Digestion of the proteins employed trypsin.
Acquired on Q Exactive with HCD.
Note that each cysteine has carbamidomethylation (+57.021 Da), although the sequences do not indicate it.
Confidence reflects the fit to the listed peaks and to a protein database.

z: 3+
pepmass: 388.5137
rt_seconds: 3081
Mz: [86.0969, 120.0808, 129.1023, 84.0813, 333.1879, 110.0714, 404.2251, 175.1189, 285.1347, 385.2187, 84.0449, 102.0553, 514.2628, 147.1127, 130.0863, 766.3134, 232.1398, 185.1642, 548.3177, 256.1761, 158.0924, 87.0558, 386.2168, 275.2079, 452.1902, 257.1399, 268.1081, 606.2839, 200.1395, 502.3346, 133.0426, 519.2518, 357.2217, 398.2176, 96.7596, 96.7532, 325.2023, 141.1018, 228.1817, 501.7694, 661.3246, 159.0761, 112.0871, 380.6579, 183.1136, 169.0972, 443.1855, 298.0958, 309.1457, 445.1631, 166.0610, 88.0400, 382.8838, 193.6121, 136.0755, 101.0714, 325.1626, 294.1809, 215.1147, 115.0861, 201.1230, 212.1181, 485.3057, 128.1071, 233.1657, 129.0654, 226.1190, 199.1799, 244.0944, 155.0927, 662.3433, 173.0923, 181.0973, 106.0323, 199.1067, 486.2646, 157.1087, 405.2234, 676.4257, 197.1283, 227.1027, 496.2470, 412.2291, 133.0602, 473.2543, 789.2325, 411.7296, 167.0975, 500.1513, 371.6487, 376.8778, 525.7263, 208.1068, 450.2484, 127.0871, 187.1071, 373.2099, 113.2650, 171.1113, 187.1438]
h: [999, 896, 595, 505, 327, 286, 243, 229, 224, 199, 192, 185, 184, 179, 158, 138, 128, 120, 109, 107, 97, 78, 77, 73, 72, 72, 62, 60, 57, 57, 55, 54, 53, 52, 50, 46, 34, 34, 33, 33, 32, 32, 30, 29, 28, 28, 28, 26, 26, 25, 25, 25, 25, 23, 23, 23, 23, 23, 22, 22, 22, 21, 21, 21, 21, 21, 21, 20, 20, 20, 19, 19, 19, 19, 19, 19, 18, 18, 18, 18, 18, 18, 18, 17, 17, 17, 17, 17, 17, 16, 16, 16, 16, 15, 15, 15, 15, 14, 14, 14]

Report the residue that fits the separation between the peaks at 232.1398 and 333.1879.
The spacing of 101.0481 matches threonine (T), whose residue mass is 101.0477.

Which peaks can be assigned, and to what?
86.0969 -> Imm-L/I, 110.0714 -> Imm-H, 112.0871 -> Imm-R-NH3, 120.0808 -> Imm-F, 133.0426 -> Imm-C(cam), 157.1087 -> y1-H2O, 158.0924 -> y1-NH3, 159.0761 -> internal TG, 167.0975 -> y3²⁺, 173.0923 -> internal AT, 175.1189 -> y1, 193.6121 -> y4-H2O²⁺, 215.1147 -> y2-NH3, 232.1398 -> y2, 233.1657 -> a2, 257.1399 -> internal FH-CO, 285.1347 -> internal FH, 298.0958 -> internal HC, 333.1879 -> y3, 371.6487 -> b6-H2O²⁺, 380.6579 -> b6²⁺, 386.2168 -> y4-H2O, 398.2176 -> b3, 404.2251 -> y4, 443.1855 -> y8-H2O²⁺, 445.1631 -> internal FHC, 452.1902 -> y8²⁺, 519.2518 -> y5, 525.7263 -> y9²⁺, 606.2839 -> y6, 766.3134 -> y7

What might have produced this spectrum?
LFHCSN[Deamidated]ATGR
ID confidence: near certain

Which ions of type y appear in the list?
y1, y2, y3, y4, y5, y6, y7, y8 and y9.

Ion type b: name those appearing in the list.
b3 and b6.

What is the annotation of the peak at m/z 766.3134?
The peak at m/z 766.3134 is y7: the last 7 residues (CSNATGR), charge 1+.